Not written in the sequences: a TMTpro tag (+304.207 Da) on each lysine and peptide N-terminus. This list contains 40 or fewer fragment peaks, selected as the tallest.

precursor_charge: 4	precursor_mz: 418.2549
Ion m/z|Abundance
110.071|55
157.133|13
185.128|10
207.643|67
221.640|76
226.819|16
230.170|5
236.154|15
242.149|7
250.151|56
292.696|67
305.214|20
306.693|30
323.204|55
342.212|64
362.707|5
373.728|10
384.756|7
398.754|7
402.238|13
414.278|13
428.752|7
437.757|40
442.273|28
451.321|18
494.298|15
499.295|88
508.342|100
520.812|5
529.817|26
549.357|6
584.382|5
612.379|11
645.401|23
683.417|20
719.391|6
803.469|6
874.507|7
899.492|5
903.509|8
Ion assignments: 110.07 (imm H), 157.13 (internal IA-CO), 185.13 (internal IA), 221.64 (b1²⁺), 242.15 (internal GIA), 250.15 (b2²⁺), 305.21 (cleaved tag), 306.69 (b3²⁺), 323.20 (y3²⁺), 342.21 (b4²⁺), 373.73 (y4²⁺), 398.75 (b5²⁺), 402.24 (y5²⁺), 414.28 (a1), 428.75 (y6-H2O²⁺), 437.76 (y6²⁺), 442.27 (b1), 451.32 (y1), 494.30 (y7²⁺), 499.30 (b2), 508.34 (y2), 520.81 (y8-H2O²⁺), 529.82 (y8²⁺), 584.38 (a3), 612.38 (b3), 645.40 (y3), 683.42 (b4), 803.47 (y5), 874.51 (y6)
Putative IDs:
1. HGIAIAGTHGK (confidence 99%)
Modifications: only the fixed ones; Calculated monoisotopic mass: 1668.9921 Da; Precursor error: -0.9 ppm; Bond coverage: 10 of 10; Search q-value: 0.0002; Neutral mass: 1668.990 Da; Order not fixed by the main ion series: none

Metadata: Cleaved with trypsin. Instrument | Orbitrap Fusion Lumos.